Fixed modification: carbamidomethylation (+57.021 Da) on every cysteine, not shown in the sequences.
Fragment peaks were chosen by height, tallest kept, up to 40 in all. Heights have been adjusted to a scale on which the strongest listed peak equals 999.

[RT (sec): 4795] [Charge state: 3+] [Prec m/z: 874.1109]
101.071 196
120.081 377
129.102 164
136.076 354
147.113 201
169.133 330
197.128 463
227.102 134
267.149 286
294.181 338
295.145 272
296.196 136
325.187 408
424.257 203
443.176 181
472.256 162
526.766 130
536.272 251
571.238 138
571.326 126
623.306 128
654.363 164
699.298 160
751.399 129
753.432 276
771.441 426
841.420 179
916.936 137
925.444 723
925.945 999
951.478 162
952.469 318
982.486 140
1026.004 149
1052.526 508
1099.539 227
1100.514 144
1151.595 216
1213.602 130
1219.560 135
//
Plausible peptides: {"VPVQFSIPETDQQVTAEKAEEFK": "99%"}
Mods: none | Molecular formula: C117H182N28O40 | Calculated monoisotopic mass: 2619.3068 Da | Backbone bonds with an ion: 13 of 22 | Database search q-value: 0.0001
What each peak is: imm Q (101.071), imm F (120.081), y1-H2O (129.102), y1 (147.113), a2 (169.133), b2 (197.128), int. PE (227.102), y2 (294.181), b3 (296.196), int. PVQ (325.187), b4 (424.257), int. PETD (443.176), int. PVQF (472.256), y9++ (526.766), int. PETDQ (571.238), b5 (571.326), y5 (623.306), int. PETDQQ (699.298), y6 (751.399), b7-H2O (753.432), b7 (771.441), y16-NH3++ (916.936), y16++ (925.444), y16++ iso1 (925.945), y8 (951.478), y9 (1052.526), y10 (1151.595), b11 (1213.602)

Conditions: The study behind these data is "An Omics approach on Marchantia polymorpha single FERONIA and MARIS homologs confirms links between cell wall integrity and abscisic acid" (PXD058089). The sample was sourced from Marchantia polymorpha. Sample conditions: run type: fraction series; material: thallus with rhizoids; pooled conditions: Tak-1, Tak-2, Mpfer-1, Mpmri-1; extract: strong cation exchange fractionation; fraction: SCX fraction 7. The enzyme used for digestion was trypsin. Spectra were recorded on Q Exactive Plus using HCD fragmentation.